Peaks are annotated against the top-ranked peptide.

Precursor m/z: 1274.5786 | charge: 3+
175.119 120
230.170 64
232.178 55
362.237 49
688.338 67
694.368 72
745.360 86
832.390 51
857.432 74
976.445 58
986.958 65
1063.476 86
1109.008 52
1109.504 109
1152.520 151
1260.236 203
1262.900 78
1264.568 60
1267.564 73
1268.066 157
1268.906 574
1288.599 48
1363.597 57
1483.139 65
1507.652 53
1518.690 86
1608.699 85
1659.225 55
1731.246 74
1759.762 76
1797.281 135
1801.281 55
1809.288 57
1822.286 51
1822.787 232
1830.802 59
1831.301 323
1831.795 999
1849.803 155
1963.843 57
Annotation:
- 175.12: y1
- 688.34: y7
- 745.36: y8
- 832.39: y9
- 976.45: y11
- 1063.48: y12
- 1363.60: y14
- 1507.65: y16
- 1849.80: y20
- 1963.84: y21
- 1109.01: y23^2
- 1152.52: y24^2
- 1267.56: y26^2
- 1483.14: y31^2
- 362.24: b1
- 694.37: b5
- 857.43: b6
- 1288.60: b11
- 1518.69: b13
- 986.96: b17^2
- 1831.80: y20-H2O
- 1268.91: parent-NH3^3
- 1109.50: y23^2 13C
- 1268.07: y26^2 13C
Shortlist:
  [TMTpro]-GGSTSYGTGSETESPRNPSSAGSWNSGSSGPGSTGNR: 0.90
Elemental formula: C147[13C]7H238N48[15N]2O64
Precursor mass error: +1.5 ppm
Species: Homo sapiens
Observed mass: 3820.714 Da
Residues the ladder does not order: G2-S5, G7-E11, T12-E13, P15-R16, P18-A21, G22-S23, W24-N25, G27-S28, P31-N36

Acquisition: Source organism: Homo sapiens. Guanidine HCl extracts of valve leaflets; reduction, alkylation, trypsin/LysC digestion, C18 cleanup, TMTpro 16plex labelling, HILIC-Z glycopeptide enrichment into 16 fractions; nanoLC C18 on Orbitrap Ascend with HCD-alt-EThcD. Sample conditions: material: aortic valve leaflet; extract: guanidine HCl extract, glycopeptide enriched (HILIC-Z); multiplexed groups: control valve, noncalcified and calcified regions of diseased valve, pooled reference. Enzymatic digestion was performed using trypsin. Fragment spectra were generated by HCD and measured on Orbitrap Ascend.